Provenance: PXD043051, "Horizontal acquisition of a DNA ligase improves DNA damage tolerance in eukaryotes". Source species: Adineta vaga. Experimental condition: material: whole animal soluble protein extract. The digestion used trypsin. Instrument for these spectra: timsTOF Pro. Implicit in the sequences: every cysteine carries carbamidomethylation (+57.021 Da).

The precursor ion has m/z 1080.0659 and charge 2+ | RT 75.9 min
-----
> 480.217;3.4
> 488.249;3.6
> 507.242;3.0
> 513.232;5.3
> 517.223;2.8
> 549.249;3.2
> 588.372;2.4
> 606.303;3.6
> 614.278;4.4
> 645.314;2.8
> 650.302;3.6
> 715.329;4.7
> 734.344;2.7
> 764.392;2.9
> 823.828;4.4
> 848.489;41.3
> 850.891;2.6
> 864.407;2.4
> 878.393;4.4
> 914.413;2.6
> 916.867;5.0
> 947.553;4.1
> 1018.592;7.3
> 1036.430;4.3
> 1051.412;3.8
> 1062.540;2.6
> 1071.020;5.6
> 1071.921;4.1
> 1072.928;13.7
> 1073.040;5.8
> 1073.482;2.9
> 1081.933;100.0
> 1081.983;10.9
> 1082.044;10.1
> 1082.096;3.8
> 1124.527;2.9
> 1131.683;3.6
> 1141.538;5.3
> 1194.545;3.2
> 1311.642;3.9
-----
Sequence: SSSTSVTTYNIAVPYSLLQK (high)
Mods: none | Calculated monoisotopic mass: 2158.1158 Da | Precursor error: +0.7 ppm | Observed mass: 2158.117 Da | Order taken from the database: S1-V6, T8-Y9, P14-Y15, S16-K20
Peak annotations: 848.489 (y7), 1018.592 (y9), 1141.538 (b11), 947.553 (y8), 1311.642 (b13), 650.302 (b7), 1131.683 (y10), 549.249 (b6), 914.413 (b9), 588.372 (y5)